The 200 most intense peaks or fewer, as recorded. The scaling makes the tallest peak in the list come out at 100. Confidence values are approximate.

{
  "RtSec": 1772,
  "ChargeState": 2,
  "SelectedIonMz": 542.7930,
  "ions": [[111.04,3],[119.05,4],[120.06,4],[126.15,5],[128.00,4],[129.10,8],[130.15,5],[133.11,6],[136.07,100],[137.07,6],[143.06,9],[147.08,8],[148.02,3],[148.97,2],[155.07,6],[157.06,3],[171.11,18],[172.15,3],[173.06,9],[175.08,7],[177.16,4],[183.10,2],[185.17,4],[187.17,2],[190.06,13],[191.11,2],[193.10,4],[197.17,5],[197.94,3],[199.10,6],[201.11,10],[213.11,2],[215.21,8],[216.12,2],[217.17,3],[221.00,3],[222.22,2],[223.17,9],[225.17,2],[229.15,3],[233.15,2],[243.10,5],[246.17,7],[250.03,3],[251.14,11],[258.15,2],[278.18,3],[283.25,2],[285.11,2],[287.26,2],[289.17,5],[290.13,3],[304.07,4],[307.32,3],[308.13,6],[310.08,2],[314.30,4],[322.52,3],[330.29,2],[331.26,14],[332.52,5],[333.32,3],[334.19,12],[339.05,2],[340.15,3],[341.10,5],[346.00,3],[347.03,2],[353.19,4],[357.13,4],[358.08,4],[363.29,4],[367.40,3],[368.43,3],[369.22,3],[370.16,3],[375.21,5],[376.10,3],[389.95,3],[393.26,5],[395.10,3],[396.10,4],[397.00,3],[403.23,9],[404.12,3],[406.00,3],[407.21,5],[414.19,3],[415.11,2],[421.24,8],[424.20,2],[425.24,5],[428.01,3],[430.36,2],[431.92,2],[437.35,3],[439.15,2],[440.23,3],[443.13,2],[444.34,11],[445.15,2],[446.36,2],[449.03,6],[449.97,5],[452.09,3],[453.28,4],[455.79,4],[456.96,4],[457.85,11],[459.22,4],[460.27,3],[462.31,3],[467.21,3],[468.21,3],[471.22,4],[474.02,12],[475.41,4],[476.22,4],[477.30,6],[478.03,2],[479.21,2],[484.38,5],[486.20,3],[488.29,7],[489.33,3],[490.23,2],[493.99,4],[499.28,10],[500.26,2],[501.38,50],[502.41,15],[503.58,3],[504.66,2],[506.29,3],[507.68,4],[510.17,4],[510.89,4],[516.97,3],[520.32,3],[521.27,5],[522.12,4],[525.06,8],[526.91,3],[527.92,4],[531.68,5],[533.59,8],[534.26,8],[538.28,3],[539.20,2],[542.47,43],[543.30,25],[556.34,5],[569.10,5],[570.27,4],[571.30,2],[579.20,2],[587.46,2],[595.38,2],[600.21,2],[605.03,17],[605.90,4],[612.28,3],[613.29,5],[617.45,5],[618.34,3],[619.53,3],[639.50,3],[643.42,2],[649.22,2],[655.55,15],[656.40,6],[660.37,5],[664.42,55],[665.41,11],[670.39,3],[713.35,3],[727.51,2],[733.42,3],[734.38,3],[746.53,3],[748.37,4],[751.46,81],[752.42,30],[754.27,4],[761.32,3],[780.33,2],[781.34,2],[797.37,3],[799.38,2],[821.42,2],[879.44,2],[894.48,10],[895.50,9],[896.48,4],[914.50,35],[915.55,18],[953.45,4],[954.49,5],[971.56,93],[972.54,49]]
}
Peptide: IGYSYGLGVR (0.99)
PTMs: none
Elemental formula: C50H77N13O14
Theoretical neutral mass: 1083.5713 Da
Cleavages seen: 7 of 9
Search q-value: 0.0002
Peaks accounted for:
ion	m/z
y3	331.26
y4	444.34
y5	501.38
y5²⁺	251.14
y6	664.42
y7	751.46
y8	914.50
y8²⁺	457.85
y9	971.56
b2	171.11
b3	334.19
b4	421.24
b4-H2O	403.23
a2	143.06
a4	393.26
imm. Y	136.07
b4-H2O M+1	404.12
y4 M+1	445.15
y5 M+1	502.41
y6 M+1	665.41
y7 M+1	752.42
y8 M+1	915.55
y9 M+1	972.54

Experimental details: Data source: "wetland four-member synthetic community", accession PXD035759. Recorded for this sample: organism: Ruminiclostridium cellulolyticum + Desulfovibrio vulgaris + Methanospirillum hungatei + Methanosaeta concilii; strain: H10 + Hildenborough + JF-1 + GP6; material: cells (quad-culture cell pellet); medium: modified VM medium with 10 g/L cellulose. Digest: trypsin. Fragmentation by HCD; spectra measured on LTQ Orbitrap Elite. Fragment m/z values are accurate only to about 0.5.